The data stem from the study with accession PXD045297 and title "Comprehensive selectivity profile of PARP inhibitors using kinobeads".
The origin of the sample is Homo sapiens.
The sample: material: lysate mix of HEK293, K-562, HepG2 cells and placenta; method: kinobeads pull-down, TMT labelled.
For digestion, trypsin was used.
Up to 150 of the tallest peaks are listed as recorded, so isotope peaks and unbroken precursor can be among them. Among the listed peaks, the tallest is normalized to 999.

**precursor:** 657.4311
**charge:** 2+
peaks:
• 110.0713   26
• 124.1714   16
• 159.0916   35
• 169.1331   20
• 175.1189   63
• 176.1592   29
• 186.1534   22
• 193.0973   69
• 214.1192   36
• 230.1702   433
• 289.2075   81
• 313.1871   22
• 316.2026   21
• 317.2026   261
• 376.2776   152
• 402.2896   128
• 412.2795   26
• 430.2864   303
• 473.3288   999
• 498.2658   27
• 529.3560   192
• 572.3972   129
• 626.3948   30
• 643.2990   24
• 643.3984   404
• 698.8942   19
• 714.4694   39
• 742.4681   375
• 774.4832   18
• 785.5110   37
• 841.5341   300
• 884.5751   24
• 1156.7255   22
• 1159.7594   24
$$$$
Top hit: [+229.1629]-SLVNVVPK[+229.1629]
Reliability: near certain, 99%
Modified residues: a TMT 6/10/11-plex tag on the N-terminus and a TMT 6/10/11-plex tag on K8; Formula: C55[13C]8H110N12[15N]2O15; Calculated monoisotopic mass: 1312.8484 Da; Precursor error: -0.6 ppm; Share of listed intensity explained: 89%; Cleavages seen: 7 of 7; From protein: Cyclin-dependent kinase 5 (CDK5, Q00535); Location: 247-254; Observed mass: 1312.848 Da; Cleavage: one end was not made by the enzyme
Fragment annotation: 214.1192 -> VN internal, 230.1702 -> tag ion, 289.2075 -> a(1), 313.1871 -> VNV internal, 317.2026 -> b(1), 376.2776 -> y(1), 402.2896 -> a(2), 412.2795 -> b(2)-H2O, 430.2864 -> b(2), 473.3288 -> y(2), 529.3560 -> b(3), 572.3972 -> y(3), 643.3984 -> b(4), 714.4694 -> a(5), 742.4681 -> b(5), 785.5110 -> y(5), 841.5341 -> b(6), 884.5751 -> y(6)